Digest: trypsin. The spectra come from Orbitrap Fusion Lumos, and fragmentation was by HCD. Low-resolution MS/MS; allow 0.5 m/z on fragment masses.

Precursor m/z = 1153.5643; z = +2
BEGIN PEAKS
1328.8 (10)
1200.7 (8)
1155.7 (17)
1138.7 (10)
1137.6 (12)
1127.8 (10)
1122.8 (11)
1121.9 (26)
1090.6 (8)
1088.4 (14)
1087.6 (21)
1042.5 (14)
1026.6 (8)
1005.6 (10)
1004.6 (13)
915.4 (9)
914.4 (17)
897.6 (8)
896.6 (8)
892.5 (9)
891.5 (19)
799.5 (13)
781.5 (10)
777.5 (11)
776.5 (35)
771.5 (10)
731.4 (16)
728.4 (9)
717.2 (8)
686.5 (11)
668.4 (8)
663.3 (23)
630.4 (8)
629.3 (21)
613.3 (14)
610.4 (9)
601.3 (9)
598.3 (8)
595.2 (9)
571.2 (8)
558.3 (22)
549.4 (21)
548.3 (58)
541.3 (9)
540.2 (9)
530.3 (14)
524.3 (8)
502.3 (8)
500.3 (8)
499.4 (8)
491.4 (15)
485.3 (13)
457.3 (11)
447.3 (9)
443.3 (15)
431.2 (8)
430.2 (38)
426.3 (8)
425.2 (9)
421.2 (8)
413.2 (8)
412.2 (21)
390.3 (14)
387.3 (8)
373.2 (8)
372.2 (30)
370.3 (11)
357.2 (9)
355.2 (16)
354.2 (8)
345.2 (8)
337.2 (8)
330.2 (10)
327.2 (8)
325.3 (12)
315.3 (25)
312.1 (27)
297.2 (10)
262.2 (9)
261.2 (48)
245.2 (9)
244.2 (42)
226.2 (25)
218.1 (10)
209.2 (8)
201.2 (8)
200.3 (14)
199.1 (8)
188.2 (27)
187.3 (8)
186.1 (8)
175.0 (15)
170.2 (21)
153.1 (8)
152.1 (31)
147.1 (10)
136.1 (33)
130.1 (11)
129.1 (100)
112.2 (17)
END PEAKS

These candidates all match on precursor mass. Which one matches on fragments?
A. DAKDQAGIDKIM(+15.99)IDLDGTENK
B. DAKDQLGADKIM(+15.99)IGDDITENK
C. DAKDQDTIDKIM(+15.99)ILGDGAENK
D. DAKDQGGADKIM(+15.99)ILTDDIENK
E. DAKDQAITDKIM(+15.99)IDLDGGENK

Answer: A

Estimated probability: 99%
Explained peaks:
y1-18 129.1
y1 147.1
y2-17 244.2
y2 261.2
b3-18 297.2
b3 315.3
y3-18 372.2
y3 390.3
b4-18 412.2
b4 430.2
b4 13C 431.2
y4 491.4
a5 or y5-18 530.3
b5-18 540.2
y5 548.3
y5 13C 549.4
b5 558.3
a6 601.3
b6 629.3
b6 13C 630.4
y6 663.3
b7-18 668.4
a8 771.5
y7 776.5
y7 13C 777.5
b8 799.5
y8 891.5
y8 13C 892.5
b9 914.4
b9 13C 915.4
y9 1004.6
y9 13C 1005.6
b10 1042.5
b11-18 1137.6
b11-18 13C 1138.7
b11 1155.7